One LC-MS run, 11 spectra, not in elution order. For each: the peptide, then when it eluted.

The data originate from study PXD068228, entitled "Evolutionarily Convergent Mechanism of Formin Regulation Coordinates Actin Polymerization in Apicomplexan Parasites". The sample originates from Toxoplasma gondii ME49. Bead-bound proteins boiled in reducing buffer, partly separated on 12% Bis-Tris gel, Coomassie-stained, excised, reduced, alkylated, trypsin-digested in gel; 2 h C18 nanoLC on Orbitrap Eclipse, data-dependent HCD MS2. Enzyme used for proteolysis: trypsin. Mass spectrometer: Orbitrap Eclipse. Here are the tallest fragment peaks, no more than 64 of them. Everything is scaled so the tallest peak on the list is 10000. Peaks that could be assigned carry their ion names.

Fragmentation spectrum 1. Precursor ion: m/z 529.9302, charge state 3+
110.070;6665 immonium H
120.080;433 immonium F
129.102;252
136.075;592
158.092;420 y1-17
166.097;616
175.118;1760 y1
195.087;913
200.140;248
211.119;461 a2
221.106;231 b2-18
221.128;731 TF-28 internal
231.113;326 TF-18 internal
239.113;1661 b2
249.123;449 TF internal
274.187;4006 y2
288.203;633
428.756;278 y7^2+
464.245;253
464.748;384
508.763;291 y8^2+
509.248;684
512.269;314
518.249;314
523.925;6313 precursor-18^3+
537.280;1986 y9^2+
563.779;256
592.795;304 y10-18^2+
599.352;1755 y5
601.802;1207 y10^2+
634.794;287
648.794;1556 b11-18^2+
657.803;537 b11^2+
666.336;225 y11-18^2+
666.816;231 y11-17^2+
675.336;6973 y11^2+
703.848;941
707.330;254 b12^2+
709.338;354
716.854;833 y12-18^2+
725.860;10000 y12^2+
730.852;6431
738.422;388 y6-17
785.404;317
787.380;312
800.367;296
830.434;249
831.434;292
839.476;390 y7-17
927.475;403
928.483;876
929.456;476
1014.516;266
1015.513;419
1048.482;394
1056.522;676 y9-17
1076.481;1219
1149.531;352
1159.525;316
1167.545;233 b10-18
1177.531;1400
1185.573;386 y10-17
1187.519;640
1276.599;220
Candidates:
* HTFEGC[+57.0215]TRPVEVR	high
RT: 19.5 min

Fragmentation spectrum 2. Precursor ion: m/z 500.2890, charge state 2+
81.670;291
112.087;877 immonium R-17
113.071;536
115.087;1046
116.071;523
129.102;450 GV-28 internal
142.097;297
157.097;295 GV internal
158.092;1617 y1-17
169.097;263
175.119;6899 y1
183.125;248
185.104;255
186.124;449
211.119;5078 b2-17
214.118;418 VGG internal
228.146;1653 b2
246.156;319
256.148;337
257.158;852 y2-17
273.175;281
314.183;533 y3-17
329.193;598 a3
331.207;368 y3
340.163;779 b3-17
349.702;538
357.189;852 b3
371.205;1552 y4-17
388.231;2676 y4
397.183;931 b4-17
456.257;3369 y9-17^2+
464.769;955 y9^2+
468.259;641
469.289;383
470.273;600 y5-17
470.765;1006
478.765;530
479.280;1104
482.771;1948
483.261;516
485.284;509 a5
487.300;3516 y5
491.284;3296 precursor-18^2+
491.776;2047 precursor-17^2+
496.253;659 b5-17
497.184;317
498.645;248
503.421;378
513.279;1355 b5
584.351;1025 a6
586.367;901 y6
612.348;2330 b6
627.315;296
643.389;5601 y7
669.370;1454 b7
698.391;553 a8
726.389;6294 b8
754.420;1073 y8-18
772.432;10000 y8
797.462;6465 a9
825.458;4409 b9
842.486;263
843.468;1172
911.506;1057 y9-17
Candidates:
* AREGVVGGVR	high
RT: 13.7 min

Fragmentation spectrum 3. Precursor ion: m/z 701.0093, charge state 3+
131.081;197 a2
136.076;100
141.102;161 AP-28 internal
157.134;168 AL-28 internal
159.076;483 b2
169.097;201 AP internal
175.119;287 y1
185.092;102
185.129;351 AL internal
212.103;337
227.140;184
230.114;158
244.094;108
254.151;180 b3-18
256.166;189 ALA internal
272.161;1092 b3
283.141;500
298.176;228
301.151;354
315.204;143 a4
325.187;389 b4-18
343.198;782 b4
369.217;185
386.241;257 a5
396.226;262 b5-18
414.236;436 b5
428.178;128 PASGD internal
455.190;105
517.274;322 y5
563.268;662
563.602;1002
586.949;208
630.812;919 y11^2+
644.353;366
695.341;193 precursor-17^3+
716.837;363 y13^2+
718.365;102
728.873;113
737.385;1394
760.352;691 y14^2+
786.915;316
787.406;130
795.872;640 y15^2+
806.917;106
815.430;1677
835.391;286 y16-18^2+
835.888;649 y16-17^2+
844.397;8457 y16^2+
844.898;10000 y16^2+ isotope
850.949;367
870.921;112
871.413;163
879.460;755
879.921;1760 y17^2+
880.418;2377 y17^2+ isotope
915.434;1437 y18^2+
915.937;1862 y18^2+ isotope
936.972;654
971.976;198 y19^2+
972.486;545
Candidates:
* SALAAPASGDC[+57.0215]AEVQRPASSR	high
RT: 32.0 min

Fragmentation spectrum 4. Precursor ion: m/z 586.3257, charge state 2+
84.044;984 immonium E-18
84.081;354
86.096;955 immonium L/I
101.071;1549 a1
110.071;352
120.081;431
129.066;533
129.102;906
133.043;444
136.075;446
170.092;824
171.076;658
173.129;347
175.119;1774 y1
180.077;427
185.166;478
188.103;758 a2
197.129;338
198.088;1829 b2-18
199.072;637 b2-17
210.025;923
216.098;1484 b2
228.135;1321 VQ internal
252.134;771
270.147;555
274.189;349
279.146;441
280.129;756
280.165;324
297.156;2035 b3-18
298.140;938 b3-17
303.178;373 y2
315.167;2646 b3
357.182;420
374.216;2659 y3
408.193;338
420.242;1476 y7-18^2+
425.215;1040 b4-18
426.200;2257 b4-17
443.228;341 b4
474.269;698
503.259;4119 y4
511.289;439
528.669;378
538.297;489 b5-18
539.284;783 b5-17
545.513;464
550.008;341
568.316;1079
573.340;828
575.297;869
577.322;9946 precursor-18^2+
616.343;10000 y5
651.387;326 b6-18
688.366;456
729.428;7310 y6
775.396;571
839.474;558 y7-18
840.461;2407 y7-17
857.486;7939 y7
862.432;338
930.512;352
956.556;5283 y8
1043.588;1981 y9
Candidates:
* QSVQILEAQR	high
Probably co-isolated: RVFGDC[+57.0215]C[+57.0215]SSDVAEVR, 3+, precursor 586.26. Ions: y2 274.189, y4 474.269, y5 573.340, b5 575.297, y6 688.366, y7 775.396, y8 862.432
RT: 36.9 min

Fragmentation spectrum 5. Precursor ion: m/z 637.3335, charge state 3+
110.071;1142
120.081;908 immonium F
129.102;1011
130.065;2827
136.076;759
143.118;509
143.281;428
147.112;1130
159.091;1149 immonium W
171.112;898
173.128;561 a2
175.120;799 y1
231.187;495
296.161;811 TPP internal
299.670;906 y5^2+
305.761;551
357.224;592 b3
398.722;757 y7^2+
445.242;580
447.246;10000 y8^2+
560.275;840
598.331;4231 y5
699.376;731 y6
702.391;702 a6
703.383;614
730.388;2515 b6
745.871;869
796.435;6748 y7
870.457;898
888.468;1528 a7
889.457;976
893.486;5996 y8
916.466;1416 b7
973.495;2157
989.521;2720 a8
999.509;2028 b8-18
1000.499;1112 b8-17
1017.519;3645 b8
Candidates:
* VTRPFEWTPPTPQTPR	high
RT: 65.5 min

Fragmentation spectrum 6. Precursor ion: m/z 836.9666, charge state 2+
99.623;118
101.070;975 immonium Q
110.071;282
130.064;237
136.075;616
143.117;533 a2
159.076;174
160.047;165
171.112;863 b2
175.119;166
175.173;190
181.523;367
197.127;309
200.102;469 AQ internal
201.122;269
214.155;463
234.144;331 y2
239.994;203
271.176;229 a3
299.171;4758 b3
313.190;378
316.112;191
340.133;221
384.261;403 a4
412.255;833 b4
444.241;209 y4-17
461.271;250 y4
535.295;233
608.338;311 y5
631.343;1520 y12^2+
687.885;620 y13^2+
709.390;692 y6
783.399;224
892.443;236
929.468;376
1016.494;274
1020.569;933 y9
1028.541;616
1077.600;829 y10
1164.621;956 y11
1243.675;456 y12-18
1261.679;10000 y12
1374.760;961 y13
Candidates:
* VAQLPSGPTLTFQVSK	high
RT: 77.9 min

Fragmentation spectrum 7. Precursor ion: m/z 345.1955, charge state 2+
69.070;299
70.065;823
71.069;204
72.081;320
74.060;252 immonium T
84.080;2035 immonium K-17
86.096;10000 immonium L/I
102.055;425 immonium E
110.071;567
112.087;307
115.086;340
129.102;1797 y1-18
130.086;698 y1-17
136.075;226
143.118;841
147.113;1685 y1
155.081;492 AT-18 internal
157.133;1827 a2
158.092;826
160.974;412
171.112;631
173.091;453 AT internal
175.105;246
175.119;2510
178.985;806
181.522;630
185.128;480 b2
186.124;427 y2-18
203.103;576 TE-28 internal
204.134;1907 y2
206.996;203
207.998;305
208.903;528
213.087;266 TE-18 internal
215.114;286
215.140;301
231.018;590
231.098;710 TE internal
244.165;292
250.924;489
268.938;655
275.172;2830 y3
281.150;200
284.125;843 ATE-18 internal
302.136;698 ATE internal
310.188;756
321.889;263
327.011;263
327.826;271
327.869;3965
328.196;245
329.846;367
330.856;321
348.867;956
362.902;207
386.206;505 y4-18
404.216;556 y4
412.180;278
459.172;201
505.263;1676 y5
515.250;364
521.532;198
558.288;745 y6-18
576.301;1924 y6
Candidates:
* IATEAGK	high
RT: 10.4 min

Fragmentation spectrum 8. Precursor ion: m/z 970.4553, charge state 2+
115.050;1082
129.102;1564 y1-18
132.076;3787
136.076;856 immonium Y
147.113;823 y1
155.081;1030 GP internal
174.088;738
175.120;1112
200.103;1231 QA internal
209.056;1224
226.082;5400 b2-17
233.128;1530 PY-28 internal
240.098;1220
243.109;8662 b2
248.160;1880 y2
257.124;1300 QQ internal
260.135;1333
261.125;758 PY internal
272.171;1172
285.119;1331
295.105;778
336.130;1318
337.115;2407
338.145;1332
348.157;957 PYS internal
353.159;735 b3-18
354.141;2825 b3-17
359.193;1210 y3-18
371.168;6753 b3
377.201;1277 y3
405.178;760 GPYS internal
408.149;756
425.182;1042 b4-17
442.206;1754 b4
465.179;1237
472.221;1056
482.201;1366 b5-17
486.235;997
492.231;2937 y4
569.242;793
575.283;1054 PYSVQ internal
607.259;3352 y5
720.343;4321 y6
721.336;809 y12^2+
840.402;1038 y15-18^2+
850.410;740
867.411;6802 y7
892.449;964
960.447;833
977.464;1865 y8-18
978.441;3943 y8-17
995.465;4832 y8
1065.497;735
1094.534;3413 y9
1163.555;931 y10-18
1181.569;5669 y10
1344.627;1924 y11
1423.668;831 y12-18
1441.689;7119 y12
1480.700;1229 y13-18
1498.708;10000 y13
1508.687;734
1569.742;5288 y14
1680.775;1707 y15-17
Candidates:
* NQQAGPYSVQFLDDETK	high
RT: 71.2 min

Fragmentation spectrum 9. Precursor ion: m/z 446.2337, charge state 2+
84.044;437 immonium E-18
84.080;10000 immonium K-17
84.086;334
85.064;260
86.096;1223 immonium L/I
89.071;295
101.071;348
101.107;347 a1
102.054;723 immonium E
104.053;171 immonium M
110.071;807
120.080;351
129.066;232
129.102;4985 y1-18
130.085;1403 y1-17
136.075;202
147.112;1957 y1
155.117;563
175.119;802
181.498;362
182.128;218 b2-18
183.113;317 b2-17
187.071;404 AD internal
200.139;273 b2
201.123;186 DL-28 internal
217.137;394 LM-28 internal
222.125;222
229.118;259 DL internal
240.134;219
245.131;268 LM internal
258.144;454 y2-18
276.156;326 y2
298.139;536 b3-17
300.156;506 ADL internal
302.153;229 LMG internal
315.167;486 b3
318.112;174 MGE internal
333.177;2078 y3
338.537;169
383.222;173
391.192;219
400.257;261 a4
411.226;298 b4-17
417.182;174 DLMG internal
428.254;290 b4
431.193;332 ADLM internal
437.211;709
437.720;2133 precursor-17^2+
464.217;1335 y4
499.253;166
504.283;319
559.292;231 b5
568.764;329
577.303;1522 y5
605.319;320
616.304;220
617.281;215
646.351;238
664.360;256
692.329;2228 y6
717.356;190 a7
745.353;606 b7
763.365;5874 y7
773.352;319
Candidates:
* KADLMGEK	high
RT: 13.2 min

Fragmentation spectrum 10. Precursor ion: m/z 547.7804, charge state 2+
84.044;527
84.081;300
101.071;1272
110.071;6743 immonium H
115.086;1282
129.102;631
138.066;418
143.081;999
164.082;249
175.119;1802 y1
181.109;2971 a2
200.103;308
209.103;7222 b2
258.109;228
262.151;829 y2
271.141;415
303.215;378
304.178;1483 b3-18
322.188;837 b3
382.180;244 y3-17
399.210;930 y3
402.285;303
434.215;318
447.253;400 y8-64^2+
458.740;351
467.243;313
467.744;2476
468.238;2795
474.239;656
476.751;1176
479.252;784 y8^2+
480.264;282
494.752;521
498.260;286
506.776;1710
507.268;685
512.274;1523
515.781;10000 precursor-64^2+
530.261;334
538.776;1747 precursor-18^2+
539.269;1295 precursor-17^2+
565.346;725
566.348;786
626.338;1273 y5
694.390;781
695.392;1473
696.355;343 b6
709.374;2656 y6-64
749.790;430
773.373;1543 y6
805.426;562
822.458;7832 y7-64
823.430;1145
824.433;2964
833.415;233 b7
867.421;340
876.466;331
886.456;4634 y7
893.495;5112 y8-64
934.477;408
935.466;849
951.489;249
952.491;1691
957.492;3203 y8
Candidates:
* HALM[+15.9949]NLHSR	high
RT: 12.2 min

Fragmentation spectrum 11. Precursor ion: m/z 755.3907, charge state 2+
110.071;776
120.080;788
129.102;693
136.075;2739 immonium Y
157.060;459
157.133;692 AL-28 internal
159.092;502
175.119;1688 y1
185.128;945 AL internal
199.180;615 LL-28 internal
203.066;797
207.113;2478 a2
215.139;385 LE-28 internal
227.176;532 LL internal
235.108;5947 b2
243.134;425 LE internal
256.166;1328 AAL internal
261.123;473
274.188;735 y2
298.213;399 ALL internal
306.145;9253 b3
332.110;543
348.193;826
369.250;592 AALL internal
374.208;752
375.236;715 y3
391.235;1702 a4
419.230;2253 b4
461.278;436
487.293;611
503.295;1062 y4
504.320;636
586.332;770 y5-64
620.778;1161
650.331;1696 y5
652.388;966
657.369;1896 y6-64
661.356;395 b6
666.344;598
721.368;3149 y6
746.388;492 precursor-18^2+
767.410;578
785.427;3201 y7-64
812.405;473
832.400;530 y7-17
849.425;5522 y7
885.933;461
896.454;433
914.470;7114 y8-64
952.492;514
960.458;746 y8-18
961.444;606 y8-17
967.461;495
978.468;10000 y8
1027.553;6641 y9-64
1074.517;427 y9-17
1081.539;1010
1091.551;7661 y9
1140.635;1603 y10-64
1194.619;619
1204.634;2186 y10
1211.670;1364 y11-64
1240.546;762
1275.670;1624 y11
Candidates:
* YAALLEQAM[+15.9949]QTVR	high
Probably co-isolated: SDEYFYEHIEANDGAVHLR, 3+, precursor 755.68. Ions: b2 203.066, b3 332.110, y6 652.388, y9 952.492, y10 1081.539, y11 1194.619
RT: 67.5 min